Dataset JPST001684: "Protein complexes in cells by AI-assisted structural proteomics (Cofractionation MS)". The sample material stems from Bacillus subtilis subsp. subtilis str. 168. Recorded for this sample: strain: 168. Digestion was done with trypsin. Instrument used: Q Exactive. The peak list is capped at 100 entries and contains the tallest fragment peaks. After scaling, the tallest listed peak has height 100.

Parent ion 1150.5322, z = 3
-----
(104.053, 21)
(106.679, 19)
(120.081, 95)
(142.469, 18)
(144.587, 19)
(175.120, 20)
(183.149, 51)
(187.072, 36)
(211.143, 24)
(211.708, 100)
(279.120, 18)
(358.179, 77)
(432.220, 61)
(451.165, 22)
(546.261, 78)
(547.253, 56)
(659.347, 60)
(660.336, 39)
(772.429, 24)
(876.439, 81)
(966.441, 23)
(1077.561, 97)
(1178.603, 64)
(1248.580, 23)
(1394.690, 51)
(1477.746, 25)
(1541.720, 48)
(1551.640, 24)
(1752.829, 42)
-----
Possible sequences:
1. ETGEVKDQDVFMGDFPIM(ox)TDTGTFIINGAER	probable, 90%
Formula: C149H229N37O53S2 | Theoretical neutral mass: 3448.5803 Da | Precursor error: -1.6 ppm | Intensity explained: 73% | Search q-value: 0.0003 | Species: Bacillus subtilis | Observed mass: 3448.575 Da | Order not fixed by the main ion series: E1-F11, M12-D14, P16-I17, T19-D20, G22-F24, G28-E30
Peak annotations:
175.120	y1
432.220	y4
546.261	y5
659.347	y6
772.429	y7
1077.561	y10
1178.603	y11
1394.690	y13
1541.720	y14
876.439	y16 2+
1248.580	b11
1551.640	b14
358.179	y3-NH3
183.149	internal PI-CO
187.072	internal GE
211.143	internal PI
451.165	internal FMGD
104.053	imm(M)
120.081	imm(F)